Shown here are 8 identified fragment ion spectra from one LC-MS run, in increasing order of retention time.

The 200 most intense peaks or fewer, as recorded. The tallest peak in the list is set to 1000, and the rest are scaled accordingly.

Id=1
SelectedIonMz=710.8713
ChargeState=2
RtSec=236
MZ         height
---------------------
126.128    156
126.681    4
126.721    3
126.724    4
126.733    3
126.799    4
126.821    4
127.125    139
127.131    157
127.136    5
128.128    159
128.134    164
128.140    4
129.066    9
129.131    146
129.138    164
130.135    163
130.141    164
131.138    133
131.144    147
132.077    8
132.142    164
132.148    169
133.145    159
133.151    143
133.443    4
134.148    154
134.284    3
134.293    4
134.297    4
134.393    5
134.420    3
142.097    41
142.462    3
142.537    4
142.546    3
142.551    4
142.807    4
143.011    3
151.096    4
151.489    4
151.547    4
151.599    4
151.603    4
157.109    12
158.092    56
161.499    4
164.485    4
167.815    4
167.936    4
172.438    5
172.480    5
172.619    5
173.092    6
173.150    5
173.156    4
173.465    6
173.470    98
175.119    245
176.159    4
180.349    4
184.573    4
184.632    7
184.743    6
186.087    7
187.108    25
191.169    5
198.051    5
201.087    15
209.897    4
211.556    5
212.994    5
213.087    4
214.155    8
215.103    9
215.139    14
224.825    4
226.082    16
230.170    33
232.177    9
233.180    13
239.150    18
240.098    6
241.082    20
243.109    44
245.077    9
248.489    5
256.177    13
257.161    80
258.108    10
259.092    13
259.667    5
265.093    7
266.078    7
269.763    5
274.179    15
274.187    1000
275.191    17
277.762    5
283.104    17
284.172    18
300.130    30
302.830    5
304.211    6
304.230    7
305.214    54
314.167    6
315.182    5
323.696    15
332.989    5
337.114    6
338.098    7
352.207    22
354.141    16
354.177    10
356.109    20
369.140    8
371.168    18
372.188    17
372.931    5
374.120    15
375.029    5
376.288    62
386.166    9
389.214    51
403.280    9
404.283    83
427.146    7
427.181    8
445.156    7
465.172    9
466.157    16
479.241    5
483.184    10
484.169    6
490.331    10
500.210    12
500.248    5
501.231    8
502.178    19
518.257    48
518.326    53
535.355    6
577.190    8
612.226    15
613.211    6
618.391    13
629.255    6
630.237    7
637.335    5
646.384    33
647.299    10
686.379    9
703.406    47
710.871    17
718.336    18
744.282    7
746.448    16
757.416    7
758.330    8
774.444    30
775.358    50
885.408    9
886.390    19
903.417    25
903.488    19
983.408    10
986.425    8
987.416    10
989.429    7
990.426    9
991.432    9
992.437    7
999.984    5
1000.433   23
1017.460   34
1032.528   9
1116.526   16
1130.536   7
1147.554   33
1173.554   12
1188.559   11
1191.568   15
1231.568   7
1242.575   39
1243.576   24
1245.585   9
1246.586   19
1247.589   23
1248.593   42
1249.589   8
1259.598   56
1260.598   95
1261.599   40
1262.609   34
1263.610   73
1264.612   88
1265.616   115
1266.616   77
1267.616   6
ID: (+304.21)-VNQGAEEDVR
Certainty: 99%
Close rivals: -
Theoretical neutral mass: 1419.7261 Da
Cleavages seen: 9 of 9
Source protein: Phospho-2-dehydro-3-deoxyheptonate aldolase, tyrosine-inhibited (ARO4, P32449)
Species: Saccharomyces cerevisiae
Order not shown by the fragments: none
Labelled peaks: 129.066 internal-GA, 157.109 y1-H2O, 158.092 y1-NH3, 173.092 internal-AE-CO, 175.119 y1, 186.087 internal-QG, 187.108 internal-DV-CO, 201.087 internal-AE, 215.103 internal-DV, 240.098 internal-GAE-H2O, 241.082 internal-EE-H2O, 243.109 internal-NQ, 245.077 internal-ED, 256.177 y2-H2O, 257.161 y2-NH3, 258.108 internal-GAE, 259.092 internal-EE, 274.187 y2, 275.191 y2 isotope, 300.130 internal-NQG, 305.214 cleaved tag, 356.109 internal-EED-H2O, 371.168 internal-NQGA, 372.188 y3-NH3, 374.120 internal-EED, 376.288 a1, 386.166 internal-QGAE, 389.214 y3, 404.283 b1, 445.156 internal-AEED, 490.331 a2, 500.248 y4-H2O, 501.231 y4-NH3, 518.257 y4, 518.326 b2, 618.391 a3, 646.384 b3, 647.299 y5, 686.379 b4-NH3, 703.406 b4, 710.871 precursor^2+, 718.336 y6, 746.448 a5, 757.416 b5-NH3, 758.330 y7-NH3, 774.444 b5, 775.358 y7, 885.408 y8-H2O, 886.390 y8-NH3, 903.417 y8, 903.488 b6, 1000.433 y9-NH3, 1017.460 y9, 1032.528 b7, 1130.536 b8-NH3, 1147.554 b8

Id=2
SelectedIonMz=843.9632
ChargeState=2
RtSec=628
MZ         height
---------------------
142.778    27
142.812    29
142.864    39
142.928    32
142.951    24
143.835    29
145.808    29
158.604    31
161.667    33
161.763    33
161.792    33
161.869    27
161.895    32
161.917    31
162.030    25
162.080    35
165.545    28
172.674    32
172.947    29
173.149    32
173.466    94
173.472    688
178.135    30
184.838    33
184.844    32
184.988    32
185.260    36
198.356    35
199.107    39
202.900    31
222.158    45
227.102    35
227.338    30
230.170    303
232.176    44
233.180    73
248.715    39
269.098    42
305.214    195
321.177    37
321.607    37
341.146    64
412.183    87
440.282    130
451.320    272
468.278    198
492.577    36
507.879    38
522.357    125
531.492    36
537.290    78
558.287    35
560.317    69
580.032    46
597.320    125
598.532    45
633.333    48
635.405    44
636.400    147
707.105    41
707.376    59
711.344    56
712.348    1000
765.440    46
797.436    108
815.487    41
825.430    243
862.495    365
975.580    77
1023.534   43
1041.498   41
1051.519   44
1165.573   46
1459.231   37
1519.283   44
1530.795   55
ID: (+304.21)-YEDLPENAK(+304.21)
Certainty: 99%
Close rivals: -
Theoretical neutral mass: 1685.9086 Da
Cleavages seen: 8 of 8
Source protein: Adenylosuccinate synthetase (ADE12, P80210)
Species: Saccharomyces cerevisiae
Order not shown by the fragments: none
Labelled peaks: 199.107 internal-PE-CO, 227.102 internal-PE, 305.214 cleaved tag, 341.146 internal-PEN, 412.183 internal-PENA, 440.282 a1, 451.320 y1, 468.278 b1, 522.357 y2, 537.290 y7-NH3^2+, 597.320 b2, 636.400 y3, 712.348 b3, 765.440 y4, 797.436 a4, 825.430 b4, 862.495 y5, 975.580 y6, 1023.534 a6, 1051.519 b6, 1165.573 b7

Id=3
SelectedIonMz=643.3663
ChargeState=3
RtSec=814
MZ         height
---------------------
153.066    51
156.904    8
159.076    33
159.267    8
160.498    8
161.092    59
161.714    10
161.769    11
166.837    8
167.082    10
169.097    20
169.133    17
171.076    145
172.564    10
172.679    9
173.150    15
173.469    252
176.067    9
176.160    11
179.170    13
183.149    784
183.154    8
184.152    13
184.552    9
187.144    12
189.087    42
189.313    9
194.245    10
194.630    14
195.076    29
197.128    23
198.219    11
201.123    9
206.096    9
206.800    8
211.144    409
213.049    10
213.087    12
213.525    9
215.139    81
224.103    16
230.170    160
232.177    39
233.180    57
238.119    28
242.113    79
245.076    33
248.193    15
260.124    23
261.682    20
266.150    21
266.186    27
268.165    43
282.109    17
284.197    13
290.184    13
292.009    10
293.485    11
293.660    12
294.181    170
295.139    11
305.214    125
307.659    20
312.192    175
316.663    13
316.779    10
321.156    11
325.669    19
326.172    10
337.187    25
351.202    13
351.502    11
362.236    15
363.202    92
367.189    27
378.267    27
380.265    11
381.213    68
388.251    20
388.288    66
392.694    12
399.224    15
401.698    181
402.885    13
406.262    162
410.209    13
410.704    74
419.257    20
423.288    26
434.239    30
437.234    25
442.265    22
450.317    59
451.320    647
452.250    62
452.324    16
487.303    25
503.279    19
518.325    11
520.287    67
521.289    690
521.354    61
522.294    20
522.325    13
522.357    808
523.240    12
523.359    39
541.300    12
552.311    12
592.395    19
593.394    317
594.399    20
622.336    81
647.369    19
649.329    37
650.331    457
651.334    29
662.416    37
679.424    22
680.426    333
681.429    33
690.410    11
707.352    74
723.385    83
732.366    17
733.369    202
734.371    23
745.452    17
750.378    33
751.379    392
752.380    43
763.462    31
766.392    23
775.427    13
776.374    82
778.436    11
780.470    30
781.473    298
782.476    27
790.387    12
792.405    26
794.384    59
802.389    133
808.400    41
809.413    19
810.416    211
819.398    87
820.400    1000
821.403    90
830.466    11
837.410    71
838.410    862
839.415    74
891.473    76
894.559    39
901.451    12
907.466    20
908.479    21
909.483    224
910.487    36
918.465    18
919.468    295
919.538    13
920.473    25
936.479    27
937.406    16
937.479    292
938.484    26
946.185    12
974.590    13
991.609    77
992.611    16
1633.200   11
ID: (+304.21)-TDETSVPLTSAAK(+304.21)
Certainty: 99%
Close rivals: -
Theoretical neutral mass: 1927.0723 Da
Cleavages seen: 12 of 12
Source protein: Nucleolar protein 12 (NOP12, Q08208)
Species: Saccharomyces cerevisiae
Order not shown by the fragments: none
Labelled peaks: 159.076 internal-SA, 161.092 internal-TS-CO, 169.133 internal-VP-CO, 171.076 internal-TS-H2O, 183.149 internal-PL-CO, 184.152 internal-PL-CO isotope, 187.144 internal-LT-CO, 189.087 internal-TS, 197.128 internal-VP, 211.144 internal-PL, 215.139 internal-LT, 242.113 internal-TSA-H2O, 245.076 internal-DE, 260.124 internal-TSA, 261.682 y2^2+, 294.181 internal-PLT-H2O, 305.214 cleaved tag, 312.192 internal-PLT, 378.267 a1, 399.224 internal-PLTS, 406.262 b1, 451.320 y1, 452.324 y1 isotope, 487.303 y7-H2O^2+, 503.279 b2-H2O, 521.289 b2, 522.294 b2 isotope, 522.357 y2, 523.359 y2 isotope, 541.300 internal-PLTSAA, 593.394 y3, 594.399 y3 isotope, 622.336 a3, 650.331 b3, 651.334 b3 isotope, 662.416 y4-H2O, 680.426 y4, 681.429 y4 isotope, 723.385 a4, 733.369 b4-H2O, 734.371 b4-H2O isotope, 751.379 b4, 752.380 b4 isotope, 763.462 y5-H2O, 781.473 y5, 782.476 y5 isotope, 810.416 a5, 820.400 b5-H2O, 821.403 b5-H2O isotope, 838.410 b5, 839.415 b5 isotope, 894.559 y6, 909.483 a6, 910.487 a6 isotope, 919.468 b6-H2O, 920.473 b6-H2O isotope, 937.479 b6, 938.484 b6 isotope, 974.590 y7-NH3, 991.609 y7, 992.611 y7 isotope

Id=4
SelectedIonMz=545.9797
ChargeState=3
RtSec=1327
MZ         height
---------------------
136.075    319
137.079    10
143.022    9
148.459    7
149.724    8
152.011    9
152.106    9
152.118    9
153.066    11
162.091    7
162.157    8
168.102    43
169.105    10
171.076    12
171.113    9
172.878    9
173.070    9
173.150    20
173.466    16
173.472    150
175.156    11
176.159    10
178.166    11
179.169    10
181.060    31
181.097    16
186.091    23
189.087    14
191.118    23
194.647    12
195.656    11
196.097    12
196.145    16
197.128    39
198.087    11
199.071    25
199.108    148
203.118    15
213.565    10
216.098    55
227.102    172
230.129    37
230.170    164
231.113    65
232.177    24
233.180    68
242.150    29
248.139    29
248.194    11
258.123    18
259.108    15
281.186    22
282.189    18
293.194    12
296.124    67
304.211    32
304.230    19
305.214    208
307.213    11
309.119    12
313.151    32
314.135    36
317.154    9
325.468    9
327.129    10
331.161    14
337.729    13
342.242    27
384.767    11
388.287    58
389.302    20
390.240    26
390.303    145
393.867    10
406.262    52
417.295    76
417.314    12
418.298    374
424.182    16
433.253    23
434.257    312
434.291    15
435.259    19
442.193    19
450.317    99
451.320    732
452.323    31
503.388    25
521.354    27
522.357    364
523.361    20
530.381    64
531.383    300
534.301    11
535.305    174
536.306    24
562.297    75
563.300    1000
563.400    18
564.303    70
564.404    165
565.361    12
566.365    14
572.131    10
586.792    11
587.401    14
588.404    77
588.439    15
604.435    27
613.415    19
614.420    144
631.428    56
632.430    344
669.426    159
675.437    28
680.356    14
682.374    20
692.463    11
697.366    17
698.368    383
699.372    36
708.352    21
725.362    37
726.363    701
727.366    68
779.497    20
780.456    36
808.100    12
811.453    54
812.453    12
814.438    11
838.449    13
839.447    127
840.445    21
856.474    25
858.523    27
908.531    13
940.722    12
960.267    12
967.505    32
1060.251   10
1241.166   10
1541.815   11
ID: (+304.21)-EEYLQFAK(+304.21)
Certainty: 99%
Close rivals: -
Theoretical neutral mass: 1634.9129 Da
Cleavages seen: 7 of 7
Source protein: Protein SSP120 (SSP120, P39931)
Species: Saccharomyces cerevisiae
Order not shown by the fragments: none
Labelled peaks: 136.075 imm(Y), 137.079 imm(Y) isotope, 242.150 internal-LQ, 305.214 cleaved tag, 406.262 a1, 434.257 b1, 434.291 y1-NH3, 435.259 b1 isotope, 451.320 y1, 452.323 y1 isotope, 522.357 y2, 523.361 y2 isotope, 535.305 a2, 536.306 a2 isotope, 563.300 b2, 564.303 b2 isotope, 669.426 y3, 698.368 a3, 699.372 a3 isotope, 708.352 b3-H2O, 726.363 b3, 727.366 b3 isotope, 780.456 y4-NH3, 811.453 a4, 812.453 a4 isotope, 839.447 b4, 840.445 b4 isotope, 967.505 b5

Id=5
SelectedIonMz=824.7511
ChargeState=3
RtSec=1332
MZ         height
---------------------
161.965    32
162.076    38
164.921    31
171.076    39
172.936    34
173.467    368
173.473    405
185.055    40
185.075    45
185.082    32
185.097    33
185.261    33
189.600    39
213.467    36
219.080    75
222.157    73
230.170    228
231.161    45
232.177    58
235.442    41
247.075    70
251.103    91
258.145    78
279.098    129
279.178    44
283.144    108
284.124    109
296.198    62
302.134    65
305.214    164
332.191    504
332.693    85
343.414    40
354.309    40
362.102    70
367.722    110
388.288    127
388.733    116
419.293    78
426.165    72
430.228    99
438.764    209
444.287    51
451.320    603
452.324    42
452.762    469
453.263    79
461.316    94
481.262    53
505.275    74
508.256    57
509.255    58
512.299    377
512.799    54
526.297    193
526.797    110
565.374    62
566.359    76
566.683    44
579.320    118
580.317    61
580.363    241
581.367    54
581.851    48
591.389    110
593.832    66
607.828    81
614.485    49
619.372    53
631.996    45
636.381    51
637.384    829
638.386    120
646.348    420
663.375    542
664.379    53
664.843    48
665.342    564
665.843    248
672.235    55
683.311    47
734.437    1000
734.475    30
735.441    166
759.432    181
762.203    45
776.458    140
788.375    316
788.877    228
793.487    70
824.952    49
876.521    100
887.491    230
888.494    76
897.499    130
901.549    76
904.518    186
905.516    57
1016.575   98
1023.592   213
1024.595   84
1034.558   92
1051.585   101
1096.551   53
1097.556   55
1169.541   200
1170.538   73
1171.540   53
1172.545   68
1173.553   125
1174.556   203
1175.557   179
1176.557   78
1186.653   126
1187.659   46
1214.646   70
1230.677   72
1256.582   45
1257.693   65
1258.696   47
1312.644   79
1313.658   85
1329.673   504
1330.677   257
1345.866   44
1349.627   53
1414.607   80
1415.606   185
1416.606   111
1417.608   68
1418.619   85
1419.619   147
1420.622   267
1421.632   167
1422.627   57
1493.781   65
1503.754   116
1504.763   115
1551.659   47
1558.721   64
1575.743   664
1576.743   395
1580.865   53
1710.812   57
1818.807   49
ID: (+304.21)-RSDLQFYDMDYPGEK(+304.21)
Certainty: 99%
Close rivals: -
Theoretical neutral mass: 2471.2252 Da
Cleavages seen: 12 of 14
Source protein: Eukaryotic translation initiation factor 3 subunit B (PRT1, P06103)
Species: Saccharomyces cerevisiae
Order not shown by the fragments: S2-D3, M9-D10
Labelled peaks: 219.080 internal-DM-CO, 231.161 b1^2+, 247.075 internal-DM, 251.103 internal-YD-CO, 279.098 internal-YD, 284.124 internal-PGE, 305.214 cleaved tag, 332.191 b3^2+, 332.693 b3^2+ isotope, 362.102 internal-DMD, 367.722 y4^2+, 388.733 b4^2+, 426.165 internal-FYD, 451.320 y1, 452.324 y1 isotope, 452.762 b5^2+, 453.263 b5^2+ isotope, 461.316 b1, 526.297 b6^2+, 526.797 b6^2+ isotope, 580.363 y2, 581.367 y2 isotope, 607.828 b7^2+, 619.372 y3-H2O, 637.384 y3, 638.386 y3 isotope, 646.348 b3-NH3, 663.375 b3, 664.379 b3 isotope, 665.342 b8^2+, 665.843 b8^2+ isotope, 734.437 y4, 735.441 y4 isotope, 759.432 b4-NH3, 776.458 b4, 788.375 b10^2+, 788.877 b10^2+ isotope, 876.521 a5, 887.491 b5-NH3, 888.494 b5-NH3 isotope, 897.499 y5, 904.518 b5, 905.516 b5 isotope, 1023.592 a6, 1024.595 a6 isotope, 1034.558 b6-NH3, 1051.585 b6, 1186.653 a7, 1187.659 a7 isotope, 1214.646 b7, 1312.644 b8-NH3, 1313.658 b8-NH3 isotope, 1329.673 b8, 1330.677 b8 isotope, 1558.721 b10-NH3, 1575.743 b10, 1576.743 b10 isotope

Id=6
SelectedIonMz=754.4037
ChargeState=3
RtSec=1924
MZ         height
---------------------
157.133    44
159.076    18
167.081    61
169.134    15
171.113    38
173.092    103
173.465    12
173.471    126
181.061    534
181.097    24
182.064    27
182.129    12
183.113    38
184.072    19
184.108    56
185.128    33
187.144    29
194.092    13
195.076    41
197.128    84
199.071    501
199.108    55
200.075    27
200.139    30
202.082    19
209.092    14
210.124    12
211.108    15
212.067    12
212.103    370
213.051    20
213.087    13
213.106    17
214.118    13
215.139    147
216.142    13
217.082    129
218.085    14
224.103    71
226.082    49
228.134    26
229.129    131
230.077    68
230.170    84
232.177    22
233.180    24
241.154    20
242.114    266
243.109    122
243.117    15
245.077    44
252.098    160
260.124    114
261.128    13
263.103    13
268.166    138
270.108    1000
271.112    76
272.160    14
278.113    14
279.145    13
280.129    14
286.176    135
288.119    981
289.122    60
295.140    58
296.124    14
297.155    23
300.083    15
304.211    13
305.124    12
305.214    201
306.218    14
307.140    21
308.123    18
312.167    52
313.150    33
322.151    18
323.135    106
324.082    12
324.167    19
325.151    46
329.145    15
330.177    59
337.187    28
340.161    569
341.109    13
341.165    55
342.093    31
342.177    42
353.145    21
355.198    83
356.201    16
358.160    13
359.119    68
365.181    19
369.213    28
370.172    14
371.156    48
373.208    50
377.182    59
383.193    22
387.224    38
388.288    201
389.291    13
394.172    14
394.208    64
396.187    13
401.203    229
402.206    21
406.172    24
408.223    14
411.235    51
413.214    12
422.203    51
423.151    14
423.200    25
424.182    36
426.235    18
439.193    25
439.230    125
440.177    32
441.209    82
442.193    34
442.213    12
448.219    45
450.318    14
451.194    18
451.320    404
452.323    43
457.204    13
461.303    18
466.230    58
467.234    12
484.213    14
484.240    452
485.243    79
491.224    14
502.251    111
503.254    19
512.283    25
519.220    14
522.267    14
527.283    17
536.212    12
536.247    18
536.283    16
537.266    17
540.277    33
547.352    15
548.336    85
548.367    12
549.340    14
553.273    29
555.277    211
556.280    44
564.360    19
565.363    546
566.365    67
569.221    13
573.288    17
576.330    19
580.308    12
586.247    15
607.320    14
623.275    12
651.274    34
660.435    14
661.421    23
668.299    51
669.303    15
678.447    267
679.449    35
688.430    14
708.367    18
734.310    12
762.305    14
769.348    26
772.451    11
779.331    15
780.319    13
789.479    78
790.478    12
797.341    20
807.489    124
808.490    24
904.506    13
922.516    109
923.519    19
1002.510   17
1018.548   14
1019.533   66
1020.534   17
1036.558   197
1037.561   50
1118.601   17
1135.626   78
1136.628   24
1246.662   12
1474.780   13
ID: (+42.01)-SSAITALTPNQVNDELNK(+304.21)
Certainty: 99%
Close rivals: -
Theoretical neutral mass: 2260.1854 Da
Cleavages seen: 13 of 17
Source protein: V-type proton ATPase subunit E (VMA4, P22203)
Species: Saccharomyces cerevisiae
Order not shown by the fragments: S1-S2, L7-T8, P9-Q11
Labelled peaks: 157.133 internal-AI-CO, 159.076 internal-SA, 171.113 internal-TP-CO, 173.092 internal-TA, 181.097 internal-TP-H2O, 184.108 internal-PN-CO, 185.128 internal-AI, 187.144 internal-IT-CO, 197.128 internal-IT-H2O, 199.071 b2-H2O, 199.108 internal-TP, 200.075 b2-H2O isotope, 200.139 internal-QV-CO, 202.082 internal-ND-CO, 212.103 internal-PN, 213.106 internal-PN isotope, 214.118 internal-VN, 215.139 internal-IT, 216.142 internal-IT isotope, 217.082 b2, 218.085 b2 isotope, 228.134 internal-QV, 230.077 internal-ND, 243.109 internal-NQ, 245.077 internal-DE, 260.124 a3, 261.128 a3 isotope, 268.166 internal-AIT-H2O, 270.108 b3-H2O, 271.112 b3-H2O isotope, 272.160 internal-SAI, 286.176 internal-AIT, 288.119 b3, 289.122 b3 isotope, 295.140 internal-TPN-H2O, 305.214 cleaved tag, 306.218 cleaved tag isotope, 313.150 internal-TPN, 329.145 internal-VND, 340.161 internal-PNQ, 341.109 internal-NDE-H2O, 341.165 internal-PNQ isotope, 342.177 internal-NQV, 358.160 internal-DEL, 359.119 internal-NDE, 373.208 a4, 383.193 b4-H2O, 387.224 internal-TALT, 401.203 b4, 402.206 b4 isotope, 426.235 internal-LTPN, 439.230 internal-PNQV, 441.209 internal-TPNQ, 442.213 internal-TPNQ isotope, 451.320 y1, 452.323 y1 isotope, 457.204 internal-QVND, 484.240 b5-H2O, 485.243 b5-H2O isotope, 502.251 b5, 503.254 b5 isotope, 547.352 y2-H2O, 548.336 y2-NH3, 549.340 y2-NH3 isotope, 553.273 internal-PNQVN, 555.277 b6-H2O, 556.280 b6-H2O isotope, 565.363 y2, 566.365 y2 isotope, 573.288 b6, 660.435 y3-H2O, 661.421 y3-NH3, 668.299 internal-PNQVND, 669.303 internal-PNQVND isotope, 678.447 y3, 679.449 y3 isotope, 789.479 y4-H2O, 790.478 y4-H2O isotope, 807.489 y4, 808.490 y4 isotope, 904.506 y5-H2O, 922.516 y5, 923.519 y5 isotope, 1018.548 y6-H2O, 1019.533 y6-NH3, 1020.534 y6-NH3 isotope, 1036.558 y6, 1037.561 y6 isotope, 1118.601 y7-NH3, 1135.626 y7, 1136.628 y7 isotope, 1246.662 y8-NH3, 1474.780 y10

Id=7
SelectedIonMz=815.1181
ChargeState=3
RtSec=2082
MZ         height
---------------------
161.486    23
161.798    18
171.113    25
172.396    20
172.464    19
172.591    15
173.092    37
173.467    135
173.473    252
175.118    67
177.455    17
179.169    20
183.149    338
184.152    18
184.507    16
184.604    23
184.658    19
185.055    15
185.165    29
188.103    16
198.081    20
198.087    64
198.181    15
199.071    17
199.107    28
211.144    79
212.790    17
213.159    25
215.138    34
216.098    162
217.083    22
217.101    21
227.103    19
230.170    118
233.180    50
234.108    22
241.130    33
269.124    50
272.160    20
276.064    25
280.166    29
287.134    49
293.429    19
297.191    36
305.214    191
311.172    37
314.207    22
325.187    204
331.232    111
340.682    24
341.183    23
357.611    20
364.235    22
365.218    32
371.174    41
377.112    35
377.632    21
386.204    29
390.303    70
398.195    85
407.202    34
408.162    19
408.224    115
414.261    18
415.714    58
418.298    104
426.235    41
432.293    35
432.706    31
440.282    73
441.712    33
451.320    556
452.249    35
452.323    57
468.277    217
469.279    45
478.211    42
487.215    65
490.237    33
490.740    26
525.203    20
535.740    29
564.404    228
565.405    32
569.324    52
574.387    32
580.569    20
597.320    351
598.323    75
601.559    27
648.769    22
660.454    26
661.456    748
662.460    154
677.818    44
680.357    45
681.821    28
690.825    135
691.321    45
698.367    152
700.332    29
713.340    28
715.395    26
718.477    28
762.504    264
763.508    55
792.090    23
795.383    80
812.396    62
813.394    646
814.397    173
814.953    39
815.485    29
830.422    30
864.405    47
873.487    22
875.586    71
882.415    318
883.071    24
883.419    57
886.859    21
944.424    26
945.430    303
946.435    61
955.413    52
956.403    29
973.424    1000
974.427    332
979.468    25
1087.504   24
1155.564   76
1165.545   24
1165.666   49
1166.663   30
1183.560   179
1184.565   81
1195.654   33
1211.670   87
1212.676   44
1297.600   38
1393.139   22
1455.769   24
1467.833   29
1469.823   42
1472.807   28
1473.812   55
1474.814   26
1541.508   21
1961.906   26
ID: (+304.21)-YETDC(+57.02)PLNTAVITPLK(+304.21)
Certainty: 99%
Close rivals: -
Theoretical neutral mass: 2442.3290 Da
Cleavages seen: 12 of 15
Source protein: Eukaryotic translation initiation factor 3 subunit I (TIF34, P40217)
Species: Saccharomyces cerevisiae
Order not shown by the fragments: P6-L7, T9-V11
Labelled peaks: 171.113 internal-AV, 173.092 internal-TA, 183.149 internal-PL-CO, 184.152 internal-PL-CO isotope, 185.165 internal-VI-CO, 188.103 internal-NT-CO, 198.087 internal-NT-H2O, 199.071 internal-TD-H2O, 199.107 internal-TP, 211.144 internal-PL, 213.159 internal-VI, 215.138 internal-IT, 216.098 internal-NT, 217.083 internal-TD, 217.101 internal-NT isotope, 269.124 internal-NTA-H2O, 272.160 internal-TAV, 276.064 internal-DC(+57.02), 287.134 internal-NTA, 305.214 cleaved tag, 314.207 internal-VIT, 325.187 internal-PLN, 331.232 y3^2+, 371.174 internal-C(+57.02)PL, 377.112 internal-TDC(+57.02), 386.204 internal-NTAV, 426.235 internal-PLNT, 440.282 a1, 451.320 y1, 452.323 y1 isotope, 468.277 b1, 469.279 b1 isotope, 564.404 y2, 565.405 y2 isotope, 569.324 a2, 597.320 b2, 598.323 b2 isotope, 661.456 y3, 662.460 y3 isotope, 680.357 b3-H2O, 698.367 b3, 762.504 y4, 763.508 y4 isotope, 795.383 b4-H2O, 813.394 b4, 814.397 b4 isotope, 873.487 y13^2+, 875.586 y5, 945.430 a5, 946.435 a5 isotope, 955.413 b5-H2O, 956.403 b5-H2O isotope, 973.424 b5, 974.427 b5 isotope, 1155.564 a7, 1165.545 b7-H2O, 1183.560 b7, 1184.565 b7 isotope, 1297.600 b8

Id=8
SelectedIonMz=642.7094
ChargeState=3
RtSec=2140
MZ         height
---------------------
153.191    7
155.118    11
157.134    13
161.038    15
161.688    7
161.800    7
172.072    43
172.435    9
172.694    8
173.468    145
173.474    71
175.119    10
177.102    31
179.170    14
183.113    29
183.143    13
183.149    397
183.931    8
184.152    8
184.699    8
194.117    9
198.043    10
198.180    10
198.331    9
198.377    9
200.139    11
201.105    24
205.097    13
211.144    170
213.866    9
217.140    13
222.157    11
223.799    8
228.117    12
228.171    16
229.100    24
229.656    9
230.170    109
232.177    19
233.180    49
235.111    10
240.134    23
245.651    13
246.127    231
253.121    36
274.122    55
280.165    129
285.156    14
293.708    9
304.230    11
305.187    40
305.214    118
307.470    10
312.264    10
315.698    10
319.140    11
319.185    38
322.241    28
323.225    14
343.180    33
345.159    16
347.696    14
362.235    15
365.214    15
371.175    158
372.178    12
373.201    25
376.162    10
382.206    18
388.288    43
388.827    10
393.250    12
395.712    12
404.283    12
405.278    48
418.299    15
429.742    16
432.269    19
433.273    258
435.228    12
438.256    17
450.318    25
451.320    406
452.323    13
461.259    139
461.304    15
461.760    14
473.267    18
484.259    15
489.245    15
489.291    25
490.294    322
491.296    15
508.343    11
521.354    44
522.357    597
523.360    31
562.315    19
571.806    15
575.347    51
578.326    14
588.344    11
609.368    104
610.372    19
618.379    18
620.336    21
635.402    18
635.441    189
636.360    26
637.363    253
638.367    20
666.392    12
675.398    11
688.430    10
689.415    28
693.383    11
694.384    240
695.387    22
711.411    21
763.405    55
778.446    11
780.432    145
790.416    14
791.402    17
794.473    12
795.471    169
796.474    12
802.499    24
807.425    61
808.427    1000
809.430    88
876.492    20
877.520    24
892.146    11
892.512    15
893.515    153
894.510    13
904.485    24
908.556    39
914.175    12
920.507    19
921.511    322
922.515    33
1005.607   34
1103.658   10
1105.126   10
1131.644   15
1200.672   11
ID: (+304.21)-QGFGNLPIC(+57.02)IAK(+304.21)
Certainty: 99%
Close rivals: -
Theoretical neutral mass: 1925.1018 Da
Cleavages seen: 11 of 11
Order not shown by the fragments: none
Labelled peaks: 172.072 internal-GN, 177.102 internal-GF-CO, 183.149 internal-LP-CO, 184.152 internal-LP-CO isotope, 205.097 internal-GF, 211.144 internal-LP, 246.127 internal-IC(+57.02)-CO, 274.122 internal-IC(+57.02), 285.156 internal-GNL, 305.214 cleaved tag, 319.140 internal-FGN, 345.159 internal-C(+57.02)IA, 371.175 internal-PIC(+57.02), 372.178 internal-PIC(+57.02) isotope, 376.162 internal-GFGN, 382.206 internal-GNLP, 405.278 a1, 433.273 b1, 451.320 y1, 452.323 y1 isotope, 473.267 b2-NH3, 484.259 internal-LPIC(+57.02), 490.294 b2, 491.296 b2 isotope, 522.357 y2, 523.360 y2 isotope, 609.368 a3, 610.372 a3 isotope, 620.336 b3-NH3, 635.441 y3, 637.363 b3, 638.367 b3 isotope, 666.392 a4, 694.384 b4, 695.387 b4 isotope, 778.446 y4-NH3, 780.432 a5, 790.416 b5-H2O, 791.402 b5-NH3, 795.471 y4, 796.474 y4 isotope, 808.427 b5, 809.430 b5 isotope, 893.515 a6, 894.510 a6 isotope, 904.485 b6-NH3, 908.556 y5, 921.511 b6, 922.515 b6 isotope, 1005.607 y6, 1103.658 a8, 1131.644 b8

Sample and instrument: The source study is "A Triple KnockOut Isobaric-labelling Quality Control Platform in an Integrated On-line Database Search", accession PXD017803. This one is from Saccharomyces cerevisiae. Digest: trypsin. Fragmentation was carried out by HCD.